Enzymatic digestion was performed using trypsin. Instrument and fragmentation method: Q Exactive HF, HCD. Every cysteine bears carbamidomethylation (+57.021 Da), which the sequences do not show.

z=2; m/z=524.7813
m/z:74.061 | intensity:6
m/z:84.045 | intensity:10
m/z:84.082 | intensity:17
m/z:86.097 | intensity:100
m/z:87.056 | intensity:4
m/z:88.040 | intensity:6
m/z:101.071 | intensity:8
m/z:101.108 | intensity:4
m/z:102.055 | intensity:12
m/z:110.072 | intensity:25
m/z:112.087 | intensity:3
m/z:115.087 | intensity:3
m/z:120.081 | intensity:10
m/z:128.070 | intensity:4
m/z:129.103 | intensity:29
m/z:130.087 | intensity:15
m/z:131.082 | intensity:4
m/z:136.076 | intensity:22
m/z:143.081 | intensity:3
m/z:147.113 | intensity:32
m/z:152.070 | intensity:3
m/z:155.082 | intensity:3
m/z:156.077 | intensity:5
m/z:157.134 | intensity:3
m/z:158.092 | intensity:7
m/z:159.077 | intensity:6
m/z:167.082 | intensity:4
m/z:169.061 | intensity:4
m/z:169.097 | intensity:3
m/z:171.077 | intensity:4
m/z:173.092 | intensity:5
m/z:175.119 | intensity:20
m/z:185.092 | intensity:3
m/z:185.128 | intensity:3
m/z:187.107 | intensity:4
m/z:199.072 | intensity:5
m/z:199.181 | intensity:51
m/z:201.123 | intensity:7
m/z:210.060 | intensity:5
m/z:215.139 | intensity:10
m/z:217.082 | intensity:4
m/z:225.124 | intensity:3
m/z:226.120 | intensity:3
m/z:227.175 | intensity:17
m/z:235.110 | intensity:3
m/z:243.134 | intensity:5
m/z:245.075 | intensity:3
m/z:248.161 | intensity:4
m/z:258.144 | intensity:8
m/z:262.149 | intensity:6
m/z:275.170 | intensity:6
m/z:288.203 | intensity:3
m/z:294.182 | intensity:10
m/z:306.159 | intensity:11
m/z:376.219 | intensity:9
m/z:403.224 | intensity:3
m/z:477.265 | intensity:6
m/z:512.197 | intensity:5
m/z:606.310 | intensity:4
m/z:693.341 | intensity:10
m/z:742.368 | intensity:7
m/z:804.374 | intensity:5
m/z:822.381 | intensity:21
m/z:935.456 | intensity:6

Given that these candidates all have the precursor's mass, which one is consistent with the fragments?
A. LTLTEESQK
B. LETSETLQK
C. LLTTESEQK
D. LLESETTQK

Answer: D (LLESETTQK). The counts of b and y ions that match are 4 for A, 4 for B, 5 for C and 9 for D.

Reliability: 99%
Peaks accounted for:
imm(T): 74.061
imm(E-18): 84.045
imm(K-17): 84.082
imm(L/I): 86.097
imm(Q): 101.071
imm(K): 101.108
imm(E): 102.055
y1-18: 129.103
y1-17: 130.087
y1: 147.113
internal-ES-18: 199.072
a2: 199.181
internal-LE-28: 215.139
internal-ES: 217.082
internal-LE-18: 225.124
b2: 227.175
internal-LE: 243.134
y2-17: 258.144
y2: 275.170
y3: 376.219
y4: 477.265
y5: 606.310
y6: 693.341
y7-18: 804.374
y7: 822.381
y8: 935.456